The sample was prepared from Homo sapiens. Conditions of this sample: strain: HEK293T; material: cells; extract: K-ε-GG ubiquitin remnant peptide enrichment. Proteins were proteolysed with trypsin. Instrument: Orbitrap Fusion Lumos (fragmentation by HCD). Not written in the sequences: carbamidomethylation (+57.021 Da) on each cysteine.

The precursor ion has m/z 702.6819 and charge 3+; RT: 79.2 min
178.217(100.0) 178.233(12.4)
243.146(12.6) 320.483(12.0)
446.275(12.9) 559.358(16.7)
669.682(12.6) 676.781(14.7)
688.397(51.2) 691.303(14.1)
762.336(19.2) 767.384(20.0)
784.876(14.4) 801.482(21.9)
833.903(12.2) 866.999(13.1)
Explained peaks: 446.28 = y_4, 559.36 = y_5 +I, 688.40 = y_6 +E, 801.48 = y_7 +I, 767.38 = y_14++
Peptide: AMK(gg)GAGTDEGCLIEILASR, good, 90%
Mods: a diglycine remnant of ubiquitin on K3; Formula: C86H148N26O31S2; Precursor error: -0.3 ppm; Share of listed intensity explained: 34%; Cleavages seen: 5 of 18; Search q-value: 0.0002; Taxon: Homo sapiens; Precursor neutral mass: 2105.024 Da